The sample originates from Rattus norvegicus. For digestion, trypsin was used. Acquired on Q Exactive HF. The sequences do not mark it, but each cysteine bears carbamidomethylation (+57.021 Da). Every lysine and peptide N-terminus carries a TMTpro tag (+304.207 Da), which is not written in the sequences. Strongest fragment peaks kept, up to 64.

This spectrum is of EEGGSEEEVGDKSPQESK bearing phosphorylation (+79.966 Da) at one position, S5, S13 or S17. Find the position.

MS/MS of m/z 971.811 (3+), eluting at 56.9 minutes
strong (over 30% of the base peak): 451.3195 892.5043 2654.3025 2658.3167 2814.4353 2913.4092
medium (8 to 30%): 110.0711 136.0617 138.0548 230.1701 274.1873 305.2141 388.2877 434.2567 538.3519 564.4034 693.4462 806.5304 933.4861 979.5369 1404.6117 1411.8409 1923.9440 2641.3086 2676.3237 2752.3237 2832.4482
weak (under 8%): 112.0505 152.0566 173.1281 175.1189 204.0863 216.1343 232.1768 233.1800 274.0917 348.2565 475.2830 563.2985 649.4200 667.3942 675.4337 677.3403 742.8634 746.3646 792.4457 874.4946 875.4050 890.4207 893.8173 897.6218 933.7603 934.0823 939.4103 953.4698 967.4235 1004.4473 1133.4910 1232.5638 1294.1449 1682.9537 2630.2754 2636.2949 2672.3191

The modification is located at S5, i.e. EEGGS(ph)EEEVGDKSPQESK. Judged by y6 at 979.5369, y7 at 1411.8409 and y10 at 1682.9537, the fit is to S5 and not to S13. ion(s): y2 at 538.3519, y5 at 892.5043 and y7 at 1411.8409 | fits: S5 | does not fit: S17.

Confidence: 0.99
Fragment ions: 451.3195 is y1, 538.3519 is y2, 667.3942 is y3, 892.5043 is y5, 979.5369 is y6, 1411.8409 is y7, 792.4457 is y9^2, 1682.9537 is y10, 434.2567 is b1, 563.2985 is b2, 677.3403 is b4, 874.4946 is y5-H2O, 746.3646 is b5-H3PO4, 875.4050 is b6-H3PO4, 1004.4473 is b7-H3PO4, 1133.4910 is b8-H3PO4, 1232.5638 is b9-H3PO4, 1404.6117 is b11-H3PO4, 1923.9440 is b13-H3PO4, 2913.4092 is prec, 305.2141 is tag ion